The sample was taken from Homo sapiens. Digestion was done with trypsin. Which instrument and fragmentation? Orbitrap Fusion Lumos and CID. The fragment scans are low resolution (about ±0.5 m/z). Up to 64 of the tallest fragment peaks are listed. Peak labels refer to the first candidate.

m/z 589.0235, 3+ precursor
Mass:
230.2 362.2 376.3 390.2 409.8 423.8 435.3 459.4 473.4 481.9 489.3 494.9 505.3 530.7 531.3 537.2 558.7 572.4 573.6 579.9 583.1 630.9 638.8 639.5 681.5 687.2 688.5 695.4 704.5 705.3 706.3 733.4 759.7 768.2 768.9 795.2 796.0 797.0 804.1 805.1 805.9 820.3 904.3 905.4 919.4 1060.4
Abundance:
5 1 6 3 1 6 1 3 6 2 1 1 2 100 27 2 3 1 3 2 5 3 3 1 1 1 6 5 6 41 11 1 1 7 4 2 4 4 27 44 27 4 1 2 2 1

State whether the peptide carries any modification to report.
Yes. On the peptide: a TMT 6/10/11-plex tag on the N-terminus, carbamidomethylation on C1, a TMT 6/10/11-plex tag on K3 and a TMT 6/10/11-plex tag on K9.

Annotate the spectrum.
376.3 = y1 +K(+229.16), 505.3 = y2 +E, 705.3 = y4 +LS, 820.3 = y5 +D, 638.8 = y7 2+ +K(+229.16)V, 688.5 = y8 2+ +V, 459.4 = y8 3+, 390.2 = b1 +(+229.16)-C(+57.02), 423.8 = b3 2+ +VK(+229.16), 473.4 = b4 2+ +V, 530.7 = b5 2+ +D, 630.9 = b7 2+ +LS, 695.4 = b8 2+ +E, 583.1 = parent-H2O 3+, 706.3 = y4 13C

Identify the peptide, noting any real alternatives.
(+229.16)-C(+57.02)VK(+229.16)VDLSEK(+229.16) - 99%

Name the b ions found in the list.
b1, b3, b4, b5, b7 and b8.